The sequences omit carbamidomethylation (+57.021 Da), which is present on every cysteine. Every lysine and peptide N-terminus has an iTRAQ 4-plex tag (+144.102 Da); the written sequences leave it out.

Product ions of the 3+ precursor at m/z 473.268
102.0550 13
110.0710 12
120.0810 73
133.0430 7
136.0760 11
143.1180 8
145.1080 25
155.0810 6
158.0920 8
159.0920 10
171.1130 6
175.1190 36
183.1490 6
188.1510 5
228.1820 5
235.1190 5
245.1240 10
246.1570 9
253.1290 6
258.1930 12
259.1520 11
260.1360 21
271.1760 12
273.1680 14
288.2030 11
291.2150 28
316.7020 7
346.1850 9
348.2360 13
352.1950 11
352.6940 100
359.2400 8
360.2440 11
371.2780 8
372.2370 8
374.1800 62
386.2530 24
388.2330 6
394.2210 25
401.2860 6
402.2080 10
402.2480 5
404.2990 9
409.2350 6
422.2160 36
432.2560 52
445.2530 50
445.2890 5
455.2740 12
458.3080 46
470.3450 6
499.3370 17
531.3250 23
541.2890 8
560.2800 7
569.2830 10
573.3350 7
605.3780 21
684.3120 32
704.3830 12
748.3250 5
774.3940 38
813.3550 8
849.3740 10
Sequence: QLLCDLVGISR
Posterior probability: 99%
Explained intensity: 23% | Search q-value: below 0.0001 | Source protein: Alpha-aminoadipic semialdehyde synthase, mitochondrial (Aass, Q99K67) | Location: 762-772 | Observed mass: 1416.782 Da | Order not shown by the fragments: C4-D5, G8-S10
Peak labels:
* 133.0430 = imm C(cam)
* 145.1080 = whole tag
* 158.0920 = y1-NH3
* 175.1190 = y1
* 245.1240 = y2-NH3
* 273.1680 = b1
* 386.2530 = b2
* 432.2560 = y4
* 499.3370 = b3
* 531.3250 = y5
* 774.3940 = b5

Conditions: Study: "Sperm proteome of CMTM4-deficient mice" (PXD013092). Source species: Mus musculus. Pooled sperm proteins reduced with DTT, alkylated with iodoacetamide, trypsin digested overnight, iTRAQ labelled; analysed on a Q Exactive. Enzyme: trypsin. Instrument | Q Exactive.